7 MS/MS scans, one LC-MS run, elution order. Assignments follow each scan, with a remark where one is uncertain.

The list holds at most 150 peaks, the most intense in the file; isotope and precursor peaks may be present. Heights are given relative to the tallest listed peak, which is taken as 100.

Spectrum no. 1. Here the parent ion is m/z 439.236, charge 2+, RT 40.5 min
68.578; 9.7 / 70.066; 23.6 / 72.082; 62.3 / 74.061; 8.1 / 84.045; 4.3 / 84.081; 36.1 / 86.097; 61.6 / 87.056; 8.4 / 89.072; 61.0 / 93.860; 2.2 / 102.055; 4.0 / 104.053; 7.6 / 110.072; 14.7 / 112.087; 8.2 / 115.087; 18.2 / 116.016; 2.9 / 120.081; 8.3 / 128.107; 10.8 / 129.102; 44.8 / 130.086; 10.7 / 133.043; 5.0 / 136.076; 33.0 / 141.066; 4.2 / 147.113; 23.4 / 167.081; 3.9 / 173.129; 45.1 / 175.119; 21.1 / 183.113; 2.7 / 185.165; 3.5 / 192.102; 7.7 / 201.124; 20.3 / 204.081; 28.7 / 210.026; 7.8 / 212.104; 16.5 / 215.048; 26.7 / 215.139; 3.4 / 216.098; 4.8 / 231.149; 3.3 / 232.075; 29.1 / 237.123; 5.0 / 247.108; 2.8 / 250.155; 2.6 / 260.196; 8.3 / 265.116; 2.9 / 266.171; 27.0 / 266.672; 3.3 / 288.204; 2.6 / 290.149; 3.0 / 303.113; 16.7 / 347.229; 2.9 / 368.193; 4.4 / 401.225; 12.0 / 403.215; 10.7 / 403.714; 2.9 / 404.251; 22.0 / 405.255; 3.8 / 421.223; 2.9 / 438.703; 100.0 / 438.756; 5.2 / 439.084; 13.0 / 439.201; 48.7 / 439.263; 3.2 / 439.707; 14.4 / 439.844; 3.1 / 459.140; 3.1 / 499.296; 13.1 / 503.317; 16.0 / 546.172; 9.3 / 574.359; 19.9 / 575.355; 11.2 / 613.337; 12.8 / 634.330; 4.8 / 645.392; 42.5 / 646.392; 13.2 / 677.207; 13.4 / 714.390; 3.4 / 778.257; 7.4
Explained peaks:
147.11,y(1)
260.20,y(2)
347.23,y(3)
404.25,y(4)
503.32,y(5)
574.36,y(6)
645.39,y(7)
403.22,y(8)++
232.08,b(2)
303.11,b(3)
129.10,y(1)-H2O
130.09,y(1)-NH3
204.08,a(2)
72.08,V immonium
84.08,K-NH3 immonium
86.10,L/I immonium
133.04,C(cam) immonium
403.71,y(8)++ iso1
405.26,y(4) iso1
646.39,y(7) iso1
First choice: AC[Carbamidomethyl]AAVGSLK selected as M+1
P(correct): 99%

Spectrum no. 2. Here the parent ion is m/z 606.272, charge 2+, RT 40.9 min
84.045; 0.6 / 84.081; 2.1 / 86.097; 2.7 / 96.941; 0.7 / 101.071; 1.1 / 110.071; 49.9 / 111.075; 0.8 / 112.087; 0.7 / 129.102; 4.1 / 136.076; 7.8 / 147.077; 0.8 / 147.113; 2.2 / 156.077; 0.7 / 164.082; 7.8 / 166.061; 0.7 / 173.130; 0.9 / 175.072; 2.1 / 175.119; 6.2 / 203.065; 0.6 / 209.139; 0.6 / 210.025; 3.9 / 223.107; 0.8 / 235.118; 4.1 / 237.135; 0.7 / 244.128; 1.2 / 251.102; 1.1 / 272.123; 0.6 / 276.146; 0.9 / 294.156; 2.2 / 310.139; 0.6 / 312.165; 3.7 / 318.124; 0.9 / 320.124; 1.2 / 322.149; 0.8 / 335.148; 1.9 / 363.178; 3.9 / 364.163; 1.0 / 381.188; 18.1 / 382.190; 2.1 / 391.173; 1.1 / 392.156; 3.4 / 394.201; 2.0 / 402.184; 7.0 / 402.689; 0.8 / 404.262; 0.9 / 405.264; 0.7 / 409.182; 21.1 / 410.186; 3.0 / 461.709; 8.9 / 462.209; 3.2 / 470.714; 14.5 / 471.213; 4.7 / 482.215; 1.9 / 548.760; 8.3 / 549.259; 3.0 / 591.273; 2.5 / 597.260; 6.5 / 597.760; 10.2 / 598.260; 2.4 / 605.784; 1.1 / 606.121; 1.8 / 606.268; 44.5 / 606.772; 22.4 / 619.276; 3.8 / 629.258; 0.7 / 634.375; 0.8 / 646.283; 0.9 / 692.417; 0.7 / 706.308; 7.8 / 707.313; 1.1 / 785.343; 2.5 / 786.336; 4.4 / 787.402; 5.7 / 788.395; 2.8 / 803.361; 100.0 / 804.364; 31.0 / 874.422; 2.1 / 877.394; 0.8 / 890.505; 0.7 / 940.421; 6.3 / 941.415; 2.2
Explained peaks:
175.12,y(1)
335.15,y(2)
482.22,y(3)
619.28,y(4)
706.31,y(5)
803.36,y(6)
402.18,y(6)++
940.42,y(7)
470.71,y(7)++
548.76,y(9)++
272.12,b(3)
409.18,b(4)
877.39,b(8)
318.12,y(2)-NH3
785.34,y(6)-H2O
786.34,y(6)-NH3
461.71,y(7)-H2O++
391.17,b(4)-H2O
392.16,b(4)-NH3
244.13,a(3)
381.19,a(4)
597.26,p-H2O++
597.76,p-NH3++
606.27,p++
209.14,internal VH-CO
235.12,internal HP
237.14,internal VH
294.16,internal GVH
322.15,internal HPS
110.07,H immonium
112.09,R-NH3 immonium
111.08,H immonium iso1
382.19,a(4) iso1
402.69,y(6)++ iso1
410.19,b(4) iso1
462.21,y(7)-H2O++ iso1
471.21,y(7)++ iso1
549.26,y(9)++ iso1
598.26,p-NH3++ iso1
606.77,p++ iso1
707.31,y(5) iso1
804.36,y(6) iso1
First choice: N[Deamidated]GVHPSHFC[Carbamidomethyl]R
P(correct): 99%

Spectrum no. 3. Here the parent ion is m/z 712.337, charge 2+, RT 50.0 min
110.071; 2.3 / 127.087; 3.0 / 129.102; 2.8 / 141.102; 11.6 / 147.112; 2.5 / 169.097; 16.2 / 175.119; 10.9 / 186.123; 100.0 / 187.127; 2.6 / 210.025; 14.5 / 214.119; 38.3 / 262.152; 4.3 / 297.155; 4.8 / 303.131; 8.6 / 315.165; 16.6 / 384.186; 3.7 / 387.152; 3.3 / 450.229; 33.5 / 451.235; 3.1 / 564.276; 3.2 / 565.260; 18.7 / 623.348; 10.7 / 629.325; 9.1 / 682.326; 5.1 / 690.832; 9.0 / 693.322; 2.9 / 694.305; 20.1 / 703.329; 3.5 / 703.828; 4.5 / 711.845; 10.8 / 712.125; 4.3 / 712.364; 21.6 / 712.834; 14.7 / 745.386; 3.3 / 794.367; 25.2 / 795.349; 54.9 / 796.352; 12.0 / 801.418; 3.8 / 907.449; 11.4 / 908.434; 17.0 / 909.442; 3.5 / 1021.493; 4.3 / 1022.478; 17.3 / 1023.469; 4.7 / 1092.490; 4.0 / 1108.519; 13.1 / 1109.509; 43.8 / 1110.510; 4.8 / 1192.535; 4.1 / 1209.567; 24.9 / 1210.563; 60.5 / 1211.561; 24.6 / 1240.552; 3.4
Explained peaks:
175.12,y(1)
262.15,y(2)
450.23,y(4)
565.26,y(5)
694.31,y(6)
795.35,y(7)
908.43,y(8)
1022.48,y(9)
1109.51,y(10)
1210.56,y(11)
214.12,b(2)
315.17,b(3)
629.33,b(6)
1092.49,y(10)-NH3
1192.54,y(11)-H2O
297.16,b(3)-H2O
384.19,b(4)-H2O
186.12,a(2)
703.33,p-H2O++
703.83,p-NH3++
303.13,internal TSN
187.13,a(2) iso1
451.24,y(4) iso1
796.35,y(7) iso1
909.44,y(8) iso1
1110.51,y(10) iso1
1211.56,y(11) iso1
First choice: NVTSNITEN[Deamidated]STSR
P(correct): 98%

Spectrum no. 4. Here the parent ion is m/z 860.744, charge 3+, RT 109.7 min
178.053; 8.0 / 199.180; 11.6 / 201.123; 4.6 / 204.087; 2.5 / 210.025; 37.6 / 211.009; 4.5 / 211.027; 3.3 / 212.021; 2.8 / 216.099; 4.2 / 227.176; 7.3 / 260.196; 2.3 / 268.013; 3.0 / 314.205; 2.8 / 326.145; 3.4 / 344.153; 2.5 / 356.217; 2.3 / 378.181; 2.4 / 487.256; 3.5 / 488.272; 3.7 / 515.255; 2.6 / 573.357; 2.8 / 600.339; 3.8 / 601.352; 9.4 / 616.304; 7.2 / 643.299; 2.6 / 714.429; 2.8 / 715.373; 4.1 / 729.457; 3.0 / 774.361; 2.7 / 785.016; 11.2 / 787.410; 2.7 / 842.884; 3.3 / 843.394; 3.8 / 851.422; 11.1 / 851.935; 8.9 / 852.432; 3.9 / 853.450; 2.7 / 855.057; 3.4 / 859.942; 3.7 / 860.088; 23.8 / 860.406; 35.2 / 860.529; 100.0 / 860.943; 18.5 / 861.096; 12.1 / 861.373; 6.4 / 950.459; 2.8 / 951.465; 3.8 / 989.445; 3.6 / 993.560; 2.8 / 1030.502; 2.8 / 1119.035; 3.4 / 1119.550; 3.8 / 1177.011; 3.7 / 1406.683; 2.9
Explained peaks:
515.26,y(4)
616.30,y(5)
715.37,y(6)
774.36,y(13)++
842.88,y(14)++
227.18,b(2)
199.18,a(2)
First choice: LLFNNYEHDTHVNEHVTPNER selected as M+2
P(correct): 80%
Close rivals: LLFN[Deamidated]NYEHDTHVNEHVTPNER selected as M+1 (prob. 5%)
A deamidated peptide is hard to tell from a heavier isotope of the unmodified one.

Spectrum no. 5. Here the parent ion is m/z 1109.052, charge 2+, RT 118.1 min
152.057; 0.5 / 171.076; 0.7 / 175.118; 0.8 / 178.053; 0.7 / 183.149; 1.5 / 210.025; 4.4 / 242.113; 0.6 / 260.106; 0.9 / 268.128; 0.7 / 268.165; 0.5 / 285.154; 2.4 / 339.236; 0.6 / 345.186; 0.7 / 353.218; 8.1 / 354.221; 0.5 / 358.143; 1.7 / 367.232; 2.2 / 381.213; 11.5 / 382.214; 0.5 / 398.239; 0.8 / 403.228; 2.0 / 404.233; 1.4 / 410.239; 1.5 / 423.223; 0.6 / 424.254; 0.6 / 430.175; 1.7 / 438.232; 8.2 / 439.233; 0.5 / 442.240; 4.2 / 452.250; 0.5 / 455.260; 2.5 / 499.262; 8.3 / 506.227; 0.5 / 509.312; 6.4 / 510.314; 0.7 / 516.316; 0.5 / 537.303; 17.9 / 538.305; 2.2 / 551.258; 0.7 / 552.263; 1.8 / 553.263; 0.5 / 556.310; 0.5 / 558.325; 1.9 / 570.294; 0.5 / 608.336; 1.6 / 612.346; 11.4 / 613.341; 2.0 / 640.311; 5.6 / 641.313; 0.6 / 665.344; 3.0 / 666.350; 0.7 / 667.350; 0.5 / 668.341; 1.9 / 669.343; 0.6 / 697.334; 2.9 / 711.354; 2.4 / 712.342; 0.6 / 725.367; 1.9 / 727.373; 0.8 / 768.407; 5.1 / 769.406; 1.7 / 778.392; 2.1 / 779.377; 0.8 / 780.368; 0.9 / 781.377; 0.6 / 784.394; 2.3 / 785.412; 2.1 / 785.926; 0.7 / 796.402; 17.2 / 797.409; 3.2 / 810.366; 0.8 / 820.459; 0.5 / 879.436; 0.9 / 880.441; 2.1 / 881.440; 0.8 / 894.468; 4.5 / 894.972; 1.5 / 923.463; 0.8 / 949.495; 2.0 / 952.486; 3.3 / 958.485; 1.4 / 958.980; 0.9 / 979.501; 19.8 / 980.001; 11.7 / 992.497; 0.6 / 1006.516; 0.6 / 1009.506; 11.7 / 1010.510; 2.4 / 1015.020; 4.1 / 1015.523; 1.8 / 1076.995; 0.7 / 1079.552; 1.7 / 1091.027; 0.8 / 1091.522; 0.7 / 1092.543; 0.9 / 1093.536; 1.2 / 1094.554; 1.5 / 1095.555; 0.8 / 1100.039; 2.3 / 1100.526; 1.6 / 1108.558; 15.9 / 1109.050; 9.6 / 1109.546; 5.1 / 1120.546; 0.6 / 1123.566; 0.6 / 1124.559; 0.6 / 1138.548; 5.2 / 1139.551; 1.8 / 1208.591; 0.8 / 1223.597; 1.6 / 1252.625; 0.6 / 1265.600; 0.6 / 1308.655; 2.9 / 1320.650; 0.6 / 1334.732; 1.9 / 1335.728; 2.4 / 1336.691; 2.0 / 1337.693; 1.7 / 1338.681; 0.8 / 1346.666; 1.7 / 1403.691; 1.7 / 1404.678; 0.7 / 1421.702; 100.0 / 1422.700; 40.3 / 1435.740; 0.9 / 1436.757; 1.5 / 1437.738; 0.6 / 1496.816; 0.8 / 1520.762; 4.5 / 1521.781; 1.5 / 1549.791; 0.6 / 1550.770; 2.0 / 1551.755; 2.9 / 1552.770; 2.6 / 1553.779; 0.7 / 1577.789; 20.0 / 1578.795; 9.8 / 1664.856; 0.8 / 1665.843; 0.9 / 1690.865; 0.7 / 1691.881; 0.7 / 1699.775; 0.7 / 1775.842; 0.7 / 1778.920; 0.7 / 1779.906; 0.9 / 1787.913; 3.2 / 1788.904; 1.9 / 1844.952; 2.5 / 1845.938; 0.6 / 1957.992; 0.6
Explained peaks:
175.12,y(1)
345.19,y(3)
442.24,y(4)
499.26,y(5)
612.35,y(6)
727.37,y(7)
784.39,y(8)
952.49,y(10)
1009.51,y(11)
1138.55,y(12)
1308.66,y(14)
1421.70,y(15)
711.35,y(15)++
1520.76,y(16)
1577.79,y(17)
1690.87,y(18)
1787.91,y(19)
894.47,y(19)++
1844.95,y(20)
1957.99,y(21)
979.50,y(21)++
1015.02,y(22)++
260.11,b(3)
430.18,b(5)
640.31,b(7)
697.33,b(8)
796.40,b(9)
1079.55,b(12)
1208.59,b(13)
1120.55,y(12)-H2O
1403.69,y(15)-H2O
1006.52,y(22)-NH3++
778.39,b(9)-H2O
669.34,a(8)
768.41,a(9)
1100.04,p-H2O++
1109.05,p++
171.08,internal P[Oxidation]G
242.11,internal GAP[Oxidation]
268.13,internal P[Oxidation]GP
268.17,internal GPI
367.23,internal PIGV
381.21,internal P[Oxidation]GPI
438.23,internal P[Oxidation]GPIG
537.30,internal P[Oxidation]GPIGV
382.21,internal P[Oxidation]GPI iso1
439.23,internal P[Oxidation]GPIG iso1
538.31,internal P[Oxidation]GPIGV iso1
641.31,b(7) iso1
769.41,a(9) iso1
797.41,b(9) iso1
894.97,y(19)++ iso1
980.00,y(21)++ iso1
1010.51,y(11) iso1
1015.52,y(22)++ iso1
1109.55,p++ iso1
1139.55,y(12) iso1
1422.70,y(15) iso1
1578.80,y(17) iso1
1691.88,y(18) iso1
1788.90,y(19) iso1
First choice: MGAP[Oxidation]GPIGVP[Oxidation]GLEGPAGDIGPP[Oxidation]GR
P(correct): 70%

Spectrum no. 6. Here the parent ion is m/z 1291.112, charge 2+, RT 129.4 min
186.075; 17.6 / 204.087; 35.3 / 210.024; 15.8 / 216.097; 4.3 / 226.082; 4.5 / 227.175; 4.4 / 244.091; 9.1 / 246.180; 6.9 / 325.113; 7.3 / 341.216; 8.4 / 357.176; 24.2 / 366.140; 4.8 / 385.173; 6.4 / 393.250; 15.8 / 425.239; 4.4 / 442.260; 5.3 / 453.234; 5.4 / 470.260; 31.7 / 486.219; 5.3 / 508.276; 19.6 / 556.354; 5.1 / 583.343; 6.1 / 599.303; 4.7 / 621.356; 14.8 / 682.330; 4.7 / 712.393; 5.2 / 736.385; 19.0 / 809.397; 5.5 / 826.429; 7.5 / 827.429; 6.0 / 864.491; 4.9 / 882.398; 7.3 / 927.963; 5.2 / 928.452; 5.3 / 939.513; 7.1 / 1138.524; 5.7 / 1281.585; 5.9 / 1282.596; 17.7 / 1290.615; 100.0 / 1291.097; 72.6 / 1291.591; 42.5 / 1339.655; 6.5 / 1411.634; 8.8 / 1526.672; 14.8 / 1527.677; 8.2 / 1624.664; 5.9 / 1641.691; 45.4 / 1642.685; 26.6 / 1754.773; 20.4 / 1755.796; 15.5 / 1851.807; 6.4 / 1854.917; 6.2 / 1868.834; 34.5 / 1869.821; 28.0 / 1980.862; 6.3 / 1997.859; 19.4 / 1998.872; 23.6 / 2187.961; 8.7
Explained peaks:
246.18,y(2)
393.25,y(3)
508.28,y(4)
621.36,y(5)
736.39,y(6)
1282.60,y(10)
1411.63,y(11)
1526.67,y(12)
1641.69,y(13)
1754.77,y(14)
1868.83,y(15)
1997.86,y(16)
227.18,b(2)
341.22,b(3)
470.26,b(4)
583.34,b(5)
712.39,b(6)
826.43,b(7)
939.51,b(8)
2187.96,b(18)
1624.66,y(13)-NH3
1851.81,y(15)-NH3
453.23,b(4)-NH3
809.40,b(7)-NH3
1281.59,p-H2O++
216.10,internal NE-CO
226.08,internal NE-H2O
244.09,internal NE
357.18,internal LNE
486.22,internal NELE
827.43,b(7) iso1
1527.68,y(12) iso1
1642.69,y(13) iso1
1869.82,y(15) iso1
1998.87,y(16) iso1
First choice: ILNELENIDDEC[Carbamidomethyl]EEKDIDFVK selected as M+1
P(correct): 99%

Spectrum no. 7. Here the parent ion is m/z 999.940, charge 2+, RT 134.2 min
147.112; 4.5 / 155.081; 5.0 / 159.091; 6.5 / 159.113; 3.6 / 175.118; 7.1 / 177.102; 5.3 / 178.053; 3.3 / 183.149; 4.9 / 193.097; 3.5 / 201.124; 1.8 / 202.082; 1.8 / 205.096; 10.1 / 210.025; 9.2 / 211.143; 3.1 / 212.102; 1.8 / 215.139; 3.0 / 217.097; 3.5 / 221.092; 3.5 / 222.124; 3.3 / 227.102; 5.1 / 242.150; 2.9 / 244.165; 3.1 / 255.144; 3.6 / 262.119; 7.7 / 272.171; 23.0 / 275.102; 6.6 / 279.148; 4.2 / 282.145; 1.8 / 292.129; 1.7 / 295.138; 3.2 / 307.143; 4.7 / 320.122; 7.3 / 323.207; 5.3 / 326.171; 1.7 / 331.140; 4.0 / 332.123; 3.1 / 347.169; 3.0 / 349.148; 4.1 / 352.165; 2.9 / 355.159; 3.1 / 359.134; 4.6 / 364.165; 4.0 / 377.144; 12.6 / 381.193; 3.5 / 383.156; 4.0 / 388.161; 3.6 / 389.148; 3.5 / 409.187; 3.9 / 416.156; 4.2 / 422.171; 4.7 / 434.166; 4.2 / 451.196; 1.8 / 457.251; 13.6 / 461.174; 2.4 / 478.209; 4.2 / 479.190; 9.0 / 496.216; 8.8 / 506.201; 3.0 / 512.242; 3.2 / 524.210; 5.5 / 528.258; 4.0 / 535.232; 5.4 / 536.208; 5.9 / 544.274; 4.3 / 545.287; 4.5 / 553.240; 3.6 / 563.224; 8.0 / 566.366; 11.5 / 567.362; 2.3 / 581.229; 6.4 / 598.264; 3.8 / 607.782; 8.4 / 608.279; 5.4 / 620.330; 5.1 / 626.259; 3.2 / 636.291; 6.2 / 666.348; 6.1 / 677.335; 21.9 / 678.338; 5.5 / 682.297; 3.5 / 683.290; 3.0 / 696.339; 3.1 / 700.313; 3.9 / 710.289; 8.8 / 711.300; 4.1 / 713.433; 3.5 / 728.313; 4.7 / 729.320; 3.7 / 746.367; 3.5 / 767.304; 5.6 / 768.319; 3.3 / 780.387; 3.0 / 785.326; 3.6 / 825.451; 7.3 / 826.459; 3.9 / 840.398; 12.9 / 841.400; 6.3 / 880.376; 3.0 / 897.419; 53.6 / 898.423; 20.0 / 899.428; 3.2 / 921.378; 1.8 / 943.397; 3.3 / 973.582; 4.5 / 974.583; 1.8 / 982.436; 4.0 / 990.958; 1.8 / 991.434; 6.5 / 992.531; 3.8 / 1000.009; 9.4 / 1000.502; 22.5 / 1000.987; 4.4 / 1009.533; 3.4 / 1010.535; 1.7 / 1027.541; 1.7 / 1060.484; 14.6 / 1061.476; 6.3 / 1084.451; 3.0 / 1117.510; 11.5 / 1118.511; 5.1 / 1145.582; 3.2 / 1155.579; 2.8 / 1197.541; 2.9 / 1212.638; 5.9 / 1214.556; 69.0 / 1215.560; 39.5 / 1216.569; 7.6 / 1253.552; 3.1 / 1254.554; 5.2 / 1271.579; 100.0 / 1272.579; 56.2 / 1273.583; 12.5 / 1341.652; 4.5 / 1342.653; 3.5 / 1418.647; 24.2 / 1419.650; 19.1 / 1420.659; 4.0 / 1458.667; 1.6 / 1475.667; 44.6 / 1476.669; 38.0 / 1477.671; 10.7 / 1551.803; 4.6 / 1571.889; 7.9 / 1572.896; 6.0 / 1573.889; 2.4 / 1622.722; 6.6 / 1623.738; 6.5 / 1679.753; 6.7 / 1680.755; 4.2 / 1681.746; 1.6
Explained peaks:
175.12,y(1)
272.17,y(2)
457.25,y(4)
677.34,y(6)
840.40,y(7)
897.42,y(8)
1060.48,y(9)
1117.51,y(10)
1214.56,y(11)
607.78,y(11)++
1271.58,y(12)
636.29,y(12)++
1418.65,y(13)
1475.67,y(14)
1622.72,y(15)
1679.75,y(16)
320.12,b(3)
377.14,b(4)
524.21,b(5)
581.23,b(6)
785.33,b(8)
255.14,y(2)-NH3
1197.54,y(11)-NH3
1254.55,y(12)-NH3
359.13,b(4)-H2O
506.20,b(5)-H2O
563.22,b(6)-H2O
710.29,b(7)-H2O
921.38,b(10)-H2O
1084.45,b(11)-H2O
292.13,a(3)
349.15,a(4)
496.22,a(5)
553.24,a(6)
991.43,p-NH3++
155.08,internal GP
177.10,internal FG-CO
193.10,internal GY-CO
205.10,internal FG
212.10,internal GPG
221.09,internal GY
262.12,internal GFG
352.17,internal FGF
409.19,internal FGFG
608.28,y(11)++ iso1
678.34,y(6) iso1
841.40,y(7) iso1
898.42,y(8) iso1
899.43,y(8) iso2
1118.51,y(10) iso1
1215.56,y(11) iso1
1216.57,y(11) iso2
1272.58,y(12) iso1
1273.58,y(12) iso2
1419.65,y(13) iso1
1420.66,y(13) iso2
1476.67,y(14) iso1
1477.67,y(14) iso2
1623.74,y(15) iso1
1680.76,y(16) iso1
1681.75,y(16) iso2
First choice: GDFGFGFGPGYGYGYGQPR
P(correct): 99%

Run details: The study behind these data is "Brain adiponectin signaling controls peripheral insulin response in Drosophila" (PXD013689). Origin (species): Drosophila melanogaster. Conditions of this sample: material: whole larvae lysate; extract: anti-Myc immunoprecipitation. Enzymatic digestion was performed using trypsin. Data were collected on Q Exactive.